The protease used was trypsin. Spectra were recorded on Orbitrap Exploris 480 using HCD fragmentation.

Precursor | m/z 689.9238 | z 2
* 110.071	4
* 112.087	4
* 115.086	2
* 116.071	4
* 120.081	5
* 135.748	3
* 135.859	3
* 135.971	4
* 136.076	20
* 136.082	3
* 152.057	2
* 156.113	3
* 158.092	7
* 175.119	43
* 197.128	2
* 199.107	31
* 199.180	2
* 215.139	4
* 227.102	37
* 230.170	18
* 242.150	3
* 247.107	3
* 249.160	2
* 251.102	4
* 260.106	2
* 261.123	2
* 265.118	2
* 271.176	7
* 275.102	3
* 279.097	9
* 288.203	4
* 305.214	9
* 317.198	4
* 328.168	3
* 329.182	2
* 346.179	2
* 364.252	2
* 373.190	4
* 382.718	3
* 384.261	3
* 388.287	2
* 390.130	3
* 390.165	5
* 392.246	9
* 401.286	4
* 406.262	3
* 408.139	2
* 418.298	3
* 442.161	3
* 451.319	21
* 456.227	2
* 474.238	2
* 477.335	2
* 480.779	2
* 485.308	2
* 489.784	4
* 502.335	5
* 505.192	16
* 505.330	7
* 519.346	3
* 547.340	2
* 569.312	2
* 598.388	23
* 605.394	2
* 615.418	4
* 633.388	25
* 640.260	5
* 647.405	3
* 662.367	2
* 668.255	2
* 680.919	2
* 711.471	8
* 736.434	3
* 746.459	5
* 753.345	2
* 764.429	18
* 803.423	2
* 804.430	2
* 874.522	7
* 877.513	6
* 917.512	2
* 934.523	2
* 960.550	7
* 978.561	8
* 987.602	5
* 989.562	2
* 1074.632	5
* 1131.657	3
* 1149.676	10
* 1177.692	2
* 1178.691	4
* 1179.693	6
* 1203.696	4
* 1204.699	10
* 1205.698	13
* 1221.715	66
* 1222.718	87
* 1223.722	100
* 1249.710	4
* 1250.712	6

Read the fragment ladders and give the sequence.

The neutral mass calculated from the precursor m/z 689.9238 and charge 2+ is 1377.833 Da.

y ladder as read from the C-terminus, with water plus a proton (19.018) as the base:
y1 175.119: +156.101 = R
y2 288.203: +113.084 = L/I
y3 401.286: +113.083 = L/I
y4 502.335: +101.049 = T
y5 615.418: +113.083 = L/I
y6 746.459: +131.041 = M
y7 874.522: +128.063 = Q
y8 987.602: +113.080 = L/I
Taking the last y ion from MH+ leaves 391.24 = S with the terminal +304.21

b ions read from the N-terminal end; the starting point is a proton (1.007):
b1 392.246: +391.239 = S with the terminal +304.21
b2 505.330: +113.084 = L/I
b3 633.388: +128.058 = Q
b4 764.429: +131.041 = M
b5 877.513: +113.084 = L/I
b6 978.561: +101.048 = T
From the last b ion to the whole peptide (MH+, less water): 382.27 = residues left unassigned

We match the spectrum to [TMTpro]-SIQMLTLLR, calculated mass 1377.834 Da. Caveat: nothing in these steps tells L from I.

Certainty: 99%
Fragment assignments:
| m/z | ion |
|---|---|
| 112.087 | Imm-R-NH3 |
| 158.092 | y1-NH3+ |
| 175.119 | y1+ |
| 271.176 | y2-NH3+ |
| 288.203 | y2+ |
| 305.214 | tag ion |
| 328.168 | MLT-H2O internal |
| 346.179 | MLT internal |
| 364.252 | a1+ |
| 373.190 | IQM internal |
| 384.261 | y3-NH3+ |
| 392.246 | b1+ |
| 401.286 | y3+ |
| 474.238 | QMLT internal |
| 477.335 | a2+ |
| 485.308 | y4-NH3+ |
| 502.335 | y4+ |
| 505.330 | b2+ |
| 598.388 | y5-NH3+ |
| 605.394 | a3+ |
| 615.418 | y5+ |
| 633.388 | b3+ |
| 680.919 | precursor-H2O++ |
| 736.434 | a4+ |
| 746.459 | y6+ |
| 764.429 | b4+ |
| 874.522 | y7+ |
| 877.513 | b5+ |
| 960.550 | b6-H2O+ |
| 978.561 | b6+ |
| 987.602 | y8+ |